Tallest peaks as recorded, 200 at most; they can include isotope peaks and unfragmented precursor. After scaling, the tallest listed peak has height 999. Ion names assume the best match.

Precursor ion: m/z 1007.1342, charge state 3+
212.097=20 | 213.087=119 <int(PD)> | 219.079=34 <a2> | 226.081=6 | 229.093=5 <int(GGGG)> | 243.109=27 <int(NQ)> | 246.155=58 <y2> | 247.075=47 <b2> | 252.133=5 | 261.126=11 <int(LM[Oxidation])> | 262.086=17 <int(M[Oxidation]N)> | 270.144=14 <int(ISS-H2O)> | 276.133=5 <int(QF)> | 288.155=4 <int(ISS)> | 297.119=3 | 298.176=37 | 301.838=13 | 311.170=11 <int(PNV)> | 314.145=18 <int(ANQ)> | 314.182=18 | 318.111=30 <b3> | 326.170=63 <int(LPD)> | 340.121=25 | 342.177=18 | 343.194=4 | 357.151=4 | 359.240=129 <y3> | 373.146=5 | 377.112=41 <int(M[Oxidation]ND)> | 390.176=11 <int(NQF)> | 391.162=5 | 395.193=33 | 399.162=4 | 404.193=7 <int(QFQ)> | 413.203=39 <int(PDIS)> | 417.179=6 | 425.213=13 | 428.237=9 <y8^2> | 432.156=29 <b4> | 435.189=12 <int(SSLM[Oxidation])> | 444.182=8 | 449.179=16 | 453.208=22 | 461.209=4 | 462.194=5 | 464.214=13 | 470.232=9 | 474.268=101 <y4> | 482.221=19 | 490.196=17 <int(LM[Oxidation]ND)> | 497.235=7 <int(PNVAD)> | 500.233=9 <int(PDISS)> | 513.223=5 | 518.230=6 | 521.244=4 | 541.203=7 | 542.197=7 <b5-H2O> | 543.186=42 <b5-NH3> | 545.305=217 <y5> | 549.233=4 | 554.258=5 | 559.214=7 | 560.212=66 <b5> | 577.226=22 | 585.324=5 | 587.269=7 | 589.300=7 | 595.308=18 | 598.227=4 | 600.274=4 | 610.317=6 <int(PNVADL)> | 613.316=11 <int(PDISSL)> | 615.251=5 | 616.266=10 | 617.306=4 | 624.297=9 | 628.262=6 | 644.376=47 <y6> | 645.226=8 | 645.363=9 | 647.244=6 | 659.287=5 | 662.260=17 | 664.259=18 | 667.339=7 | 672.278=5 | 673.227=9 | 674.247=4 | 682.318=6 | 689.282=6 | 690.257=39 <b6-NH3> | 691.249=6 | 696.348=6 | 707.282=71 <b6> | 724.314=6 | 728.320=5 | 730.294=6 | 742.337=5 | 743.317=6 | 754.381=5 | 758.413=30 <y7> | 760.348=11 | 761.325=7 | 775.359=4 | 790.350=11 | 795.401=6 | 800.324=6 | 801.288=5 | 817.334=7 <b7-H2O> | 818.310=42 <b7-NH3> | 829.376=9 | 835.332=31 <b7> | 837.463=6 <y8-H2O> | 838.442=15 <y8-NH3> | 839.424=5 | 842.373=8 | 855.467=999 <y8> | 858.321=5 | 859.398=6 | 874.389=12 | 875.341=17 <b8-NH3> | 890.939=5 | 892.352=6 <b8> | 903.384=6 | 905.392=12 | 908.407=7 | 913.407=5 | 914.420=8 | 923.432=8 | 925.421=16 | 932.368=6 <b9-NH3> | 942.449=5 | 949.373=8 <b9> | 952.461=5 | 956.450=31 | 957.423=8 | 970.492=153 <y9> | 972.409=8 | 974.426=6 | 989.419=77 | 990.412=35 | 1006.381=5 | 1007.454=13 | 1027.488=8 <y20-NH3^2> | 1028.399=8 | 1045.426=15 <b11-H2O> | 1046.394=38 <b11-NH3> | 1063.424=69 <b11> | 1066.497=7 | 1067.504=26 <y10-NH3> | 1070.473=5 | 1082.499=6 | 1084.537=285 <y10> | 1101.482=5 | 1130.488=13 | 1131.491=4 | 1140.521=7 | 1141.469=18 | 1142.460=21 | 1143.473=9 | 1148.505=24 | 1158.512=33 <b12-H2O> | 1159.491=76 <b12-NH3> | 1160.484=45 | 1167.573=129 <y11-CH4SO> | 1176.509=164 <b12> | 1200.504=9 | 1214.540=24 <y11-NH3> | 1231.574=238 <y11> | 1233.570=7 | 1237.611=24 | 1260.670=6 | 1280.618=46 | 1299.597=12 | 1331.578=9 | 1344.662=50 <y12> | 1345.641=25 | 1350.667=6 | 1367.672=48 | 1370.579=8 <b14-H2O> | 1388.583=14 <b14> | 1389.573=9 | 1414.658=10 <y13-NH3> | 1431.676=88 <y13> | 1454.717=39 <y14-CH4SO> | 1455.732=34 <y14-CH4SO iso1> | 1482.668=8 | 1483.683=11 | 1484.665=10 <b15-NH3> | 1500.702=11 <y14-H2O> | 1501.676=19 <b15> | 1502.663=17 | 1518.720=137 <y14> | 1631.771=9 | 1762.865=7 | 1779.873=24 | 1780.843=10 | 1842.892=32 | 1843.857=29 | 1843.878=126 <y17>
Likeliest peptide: DMANQFQGGGGLPDISSLM[Oxidation]NDPNVADLAR (confident)
Modified residues: oxidation on M19 | Molecular formula: C125H199N37O46S2 | Monoisotopic mass: 3018.3811 Da | Bonds covered: 24 of 28 | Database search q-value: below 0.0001 | Protein's organism: Sordaria macrospora | Observed mass: 3018.381 Da

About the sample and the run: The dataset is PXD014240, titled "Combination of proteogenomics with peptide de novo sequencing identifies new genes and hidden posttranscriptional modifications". The sample was obtained from Sordaria macrospora. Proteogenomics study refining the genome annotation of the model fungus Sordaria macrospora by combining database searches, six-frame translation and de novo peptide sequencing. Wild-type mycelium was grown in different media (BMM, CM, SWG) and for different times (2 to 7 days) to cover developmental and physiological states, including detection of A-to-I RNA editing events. Sample conditions: strain: R19027 (wild type); genotype: wild type; genome: PRJNA391581; material: mycelium; time: 7 days; medium: BMM liquid medium; method: trypsin digestion, pH 8. The peptides result from digestion with trypsin.